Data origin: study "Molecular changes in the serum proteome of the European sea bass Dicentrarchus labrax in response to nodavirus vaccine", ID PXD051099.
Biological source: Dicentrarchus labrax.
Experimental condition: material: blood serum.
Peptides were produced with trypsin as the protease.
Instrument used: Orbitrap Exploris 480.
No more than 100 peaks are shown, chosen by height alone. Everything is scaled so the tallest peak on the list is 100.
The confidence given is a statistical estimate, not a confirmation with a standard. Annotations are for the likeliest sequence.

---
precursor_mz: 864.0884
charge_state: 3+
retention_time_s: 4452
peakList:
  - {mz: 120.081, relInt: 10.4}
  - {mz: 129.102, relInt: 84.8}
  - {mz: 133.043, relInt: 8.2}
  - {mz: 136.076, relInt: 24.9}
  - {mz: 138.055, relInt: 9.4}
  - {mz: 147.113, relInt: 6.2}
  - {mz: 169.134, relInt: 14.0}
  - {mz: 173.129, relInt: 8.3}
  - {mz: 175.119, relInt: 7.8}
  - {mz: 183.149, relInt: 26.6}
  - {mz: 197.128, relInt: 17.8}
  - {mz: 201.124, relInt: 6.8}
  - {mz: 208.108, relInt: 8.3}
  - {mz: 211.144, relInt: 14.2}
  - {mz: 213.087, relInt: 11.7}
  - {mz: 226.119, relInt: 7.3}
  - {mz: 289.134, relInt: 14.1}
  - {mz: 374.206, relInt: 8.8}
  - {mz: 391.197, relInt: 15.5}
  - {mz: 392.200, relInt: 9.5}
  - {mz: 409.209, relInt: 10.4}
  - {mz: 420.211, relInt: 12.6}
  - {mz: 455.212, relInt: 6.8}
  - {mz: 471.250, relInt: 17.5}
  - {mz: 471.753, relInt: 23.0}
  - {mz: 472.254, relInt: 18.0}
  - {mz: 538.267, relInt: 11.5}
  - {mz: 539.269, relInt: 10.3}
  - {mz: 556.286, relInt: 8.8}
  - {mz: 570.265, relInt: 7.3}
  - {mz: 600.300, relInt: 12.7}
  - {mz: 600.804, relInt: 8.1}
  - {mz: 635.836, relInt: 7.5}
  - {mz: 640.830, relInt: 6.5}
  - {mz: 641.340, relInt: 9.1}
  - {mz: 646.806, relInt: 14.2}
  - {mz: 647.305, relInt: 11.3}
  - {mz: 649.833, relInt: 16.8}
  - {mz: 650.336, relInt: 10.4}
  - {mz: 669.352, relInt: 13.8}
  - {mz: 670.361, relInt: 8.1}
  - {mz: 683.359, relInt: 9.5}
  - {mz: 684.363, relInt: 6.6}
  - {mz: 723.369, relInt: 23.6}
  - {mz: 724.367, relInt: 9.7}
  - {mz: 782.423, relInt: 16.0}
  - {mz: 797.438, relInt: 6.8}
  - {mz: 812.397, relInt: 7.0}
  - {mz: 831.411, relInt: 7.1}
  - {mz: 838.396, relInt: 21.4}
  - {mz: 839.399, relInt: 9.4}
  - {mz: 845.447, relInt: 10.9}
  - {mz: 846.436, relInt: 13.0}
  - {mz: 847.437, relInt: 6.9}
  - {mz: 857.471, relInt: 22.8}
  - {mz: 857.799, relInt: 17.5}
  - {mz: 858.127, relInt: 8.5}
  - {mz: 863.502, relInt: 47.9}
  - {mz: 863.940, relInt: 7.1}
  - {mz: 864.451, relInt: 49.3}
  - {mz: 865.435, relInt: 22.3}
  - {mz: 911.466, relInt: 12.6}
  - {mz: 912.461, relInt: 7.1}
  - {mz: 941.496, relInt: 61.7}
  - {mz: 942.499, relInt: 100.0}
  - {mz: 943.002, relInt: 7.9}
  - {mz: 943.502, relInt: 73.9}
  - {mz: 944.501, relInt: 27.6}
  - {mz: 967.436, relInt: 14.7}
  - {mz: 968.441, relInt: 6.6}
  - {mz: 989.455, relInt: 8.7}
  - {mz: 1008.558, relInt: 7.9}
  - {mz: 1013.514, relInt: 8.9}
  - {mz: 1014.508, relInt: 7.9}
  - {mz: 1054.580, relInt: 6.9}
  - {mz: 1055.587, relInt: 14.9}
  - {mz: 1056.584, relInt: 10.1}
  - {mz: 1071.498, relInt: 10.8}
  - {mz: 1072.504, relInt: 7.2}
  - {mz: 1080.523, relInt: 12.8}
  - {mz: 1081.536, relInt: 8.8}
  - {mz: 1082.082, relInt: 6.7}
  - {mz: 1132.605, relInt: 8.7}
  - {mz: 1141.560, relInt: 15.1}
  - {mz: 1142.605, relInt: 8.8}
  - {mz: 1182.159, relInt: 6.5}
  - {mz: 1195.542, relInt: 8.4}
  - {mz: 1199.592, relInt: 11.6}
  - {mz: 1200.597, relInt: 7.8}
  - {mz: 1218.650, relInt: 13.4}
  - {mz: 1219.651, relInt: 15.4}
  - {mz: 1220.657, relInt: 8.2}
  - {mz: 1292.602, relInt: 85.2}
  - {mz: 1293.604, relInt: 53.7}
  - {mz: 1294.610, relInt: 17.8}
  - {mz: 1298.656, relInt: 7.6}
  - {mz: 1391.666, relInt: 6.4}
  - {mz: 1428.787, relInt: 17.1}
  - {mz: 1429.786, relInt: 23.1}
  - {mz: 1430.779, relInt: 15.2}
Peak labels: 147.11 [y1 +K], 420.21 [y4 +TGD], 723.37 [y7 +GFV], 838.40 [y8 +N[+0.9840]], 967.44 [y9 +E], 1080.52 [y10 +I], 1195.54 [y11 +D], 1292.60 [y12 +P], 646.81 [y12++], 1391.67 [y13 +V], 197.13 [b2 +VP], 782.42 [b7], 911.47 [b8 +E], 1071.50 [b9 +C[+57.0215]], 1199.59 [b10 +K], 600.30 [b10++], 1298.66 [b11 +V], 649.83 [b11++], 129.10 [y1-H2O], 640.83 [b11-H2O++], 169.13 [a2], 455.21 [PDIE internal], 683.36 [PIC[+57.0215]QAI internal], 120.08 [F immonium], 133.04 [C(cam) immonium], 600.80 [b10++ iso1], 647.31 [y12++ iso1], 650.34 [b11++ iso1], 684.36 [PIC[+57.0215]QAI internal iso1], 724.37 [y7 iso1], 839.40 [y8 iso1], 968.44 [y9 iso1], 1072.50 [b9 iso1], 1081.54 [y10 iso1], 1200.60 [b10 iso1], 1293.60 [y12 iso1], 1294.61 [y12 iso2]
Interpretation: VPIC[+57.0215]QAIEC[+57.0215]KVPDIEN[+0.9840]GFVTGDK
Posterior probability: 0.98
Error: -0.8 ppm
Cleavages seen: 13 of 22
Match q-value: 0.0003
Protein match: Sushi domain-containing protein (A0A8C4NNZ1)
Organism: Dicentrarchus labrax
Measured neutral mass: 2589.243 Da
Order taken from the database: V1-P2, I3-I7, G17-V19, T20-D22